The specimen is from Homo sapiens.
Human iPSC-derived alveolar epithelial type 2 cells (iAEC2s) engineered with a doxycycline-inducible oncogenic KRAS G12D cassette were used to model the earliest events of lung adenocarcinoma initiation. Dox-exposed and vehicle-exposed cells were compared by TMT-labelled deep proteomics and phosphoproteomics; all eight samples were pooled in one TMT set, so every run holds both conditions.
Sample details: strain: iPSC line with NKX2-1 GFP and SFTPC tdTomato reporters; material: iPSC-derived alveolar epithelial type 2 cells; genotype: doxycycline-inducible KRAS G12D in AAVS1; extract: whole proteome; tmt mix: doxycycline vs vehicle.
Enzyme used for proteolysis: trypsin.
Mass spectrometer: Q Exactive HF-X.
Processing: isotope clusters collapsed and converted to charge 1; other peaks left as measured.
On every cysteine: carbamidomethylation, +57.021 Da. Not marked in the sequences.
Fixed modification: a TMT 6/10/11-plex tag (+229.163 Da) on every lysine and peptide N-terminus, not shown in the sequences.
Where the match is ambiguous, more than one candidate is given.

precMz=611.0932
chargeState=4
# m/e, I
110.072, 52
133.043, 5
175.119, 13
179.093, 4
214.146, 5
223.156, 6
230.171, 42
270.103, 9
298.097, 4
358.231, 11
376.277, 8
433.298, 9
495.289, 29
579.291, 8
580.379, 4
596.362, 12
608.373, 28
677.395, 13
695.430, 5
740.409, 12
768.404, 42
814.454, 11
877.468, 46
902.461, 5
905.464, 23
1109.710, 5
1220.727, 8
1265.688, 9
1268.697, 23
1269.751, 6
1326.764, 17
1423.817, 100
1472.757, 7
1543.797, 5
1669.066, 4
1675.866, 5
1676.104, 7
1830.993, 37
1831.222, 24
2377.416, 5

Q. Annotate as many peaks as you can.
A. 1423.817 -> y_9, 110.072 -> imm H, 877.468 -> a_5, 230.171 -> whole tag, 768.404 -> b_4, 495.289 -> b_2, 608.373 -> b_3, 905.464 -> b_5, 1326.764 -> y_8, 740.409 -> a_4, 596.362 -> y_3, 358.231 -> b_1, 814.454 -> precursor^3+, 270.103 -> int(CH-CO), 433.298 -> y_2, 376.277 -> y_1, 1269.751 -> y_7, 1109.710 -> y_6, 133.043 -> imm C(cam), 695.430 -> y_4, 580.379 -> a_3, 298.097 -> int(CH)

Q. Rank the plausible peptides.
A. QHICHIPGCGKVYGK - confident, 99%

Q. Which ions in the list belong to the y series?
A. y1, y2, y3, y4, y6, y7, y8 and y9.

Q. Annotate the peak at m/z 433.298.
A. The signal at m/z 433.298 corresponds to y_2, namely the last 2 residues (GK), charge 1+.

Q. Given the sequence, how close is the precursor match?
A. Against the calculated m/z of 611.0933, the error is -0.1 ppm.

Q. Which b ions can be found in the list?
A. b1, b2, b3, b4 and b5.